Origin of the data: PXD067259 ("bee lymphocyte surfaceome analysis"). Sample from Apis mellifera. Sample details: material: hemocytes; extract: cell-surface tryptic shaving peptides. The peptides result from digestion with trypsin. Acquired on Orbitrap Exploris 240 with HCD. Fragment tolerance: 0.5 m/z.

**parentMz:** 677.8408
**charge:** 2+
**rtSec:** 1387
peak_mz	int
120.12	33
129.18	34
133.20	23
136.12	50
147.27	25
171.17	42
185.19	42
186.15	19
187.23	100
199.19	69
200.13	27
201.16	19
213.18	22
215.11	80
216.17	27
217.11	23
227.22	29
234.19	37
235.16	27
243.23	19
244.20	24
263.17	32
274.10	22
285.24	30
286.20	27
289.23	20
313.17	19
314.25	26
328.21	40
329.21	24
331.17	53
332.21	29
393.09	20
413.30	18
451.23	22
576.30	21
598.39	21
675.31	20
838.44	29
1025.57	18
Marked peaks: 133.20 is y1; 234.19 is y2; 331.17 is y3; 215.11 is b2; 328.21 is b3; 313.17 is y3-H2O; 187.23 is a2; 120.12 is immonium F
Top hit: DVLVFHQGQPTN (fairly high)
Formula: C60H91N17O19 | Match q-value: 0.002 | Source protein: Hexamerin 110 (Hex110, A0A7M6UMR7) | Residues: 995-1006 | Neutral mass: 1353.667 Da | Order not fixed by the main ion series: D1-V2, V4-Q9